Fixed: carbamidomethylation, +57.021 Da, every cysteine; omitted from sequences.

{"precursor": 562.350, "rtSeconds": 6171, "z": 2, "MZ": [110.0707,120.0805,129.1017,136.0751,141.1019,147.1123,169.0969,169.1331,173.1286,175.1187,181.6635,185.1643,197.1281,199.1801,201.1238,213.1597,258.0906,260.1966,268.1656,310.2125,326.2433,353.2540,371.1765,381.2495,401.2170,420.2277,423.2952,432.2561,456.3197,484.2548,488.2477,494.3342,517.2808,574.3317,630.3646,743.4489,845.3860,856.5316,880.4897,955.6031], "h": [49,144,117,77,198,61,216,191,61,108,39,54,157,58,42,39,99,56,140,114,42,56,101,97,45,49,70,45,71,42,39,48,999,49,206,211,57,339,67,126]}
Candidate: APVLLIPCLK
Certainty: confident
PTMs: only the fixed ones; Molecular formula: C53H94N12O12S; Bond coverage: 8 of 9; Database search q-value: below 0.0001; Precursor neutral mass: 1122.685 Da
Fragment assignments: 147.1123 y1, 260.1966 y2, 420.2277 y3, 517.2808 y4, 630.3646 y5, 743.4489 y6, 856.5316 y7, 955.6031 y8, 169.0969 b2, 268.1656 b3, 381.2495 b4, 494.3342 b5, 129.1017 y1-H2O, 141.1019 a2, 353.2540 a4, 169.1331 internal-PV-CO, 185.1643 internal-VL-CO, 197.1281 internal-PV, 213.1597 internal-VL, 258.0906 internal-PC, 310.2125 internal-PVL, 326.2433 internal-VLL, 371.1765 internal-IPC, 423.2952 internal-PVLL

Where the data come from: Sample from Mycobacterium tuberculosis H37Rv. The protein sample was treated with trypsin for digestion. Data were collected on Orbitrap Eclipse.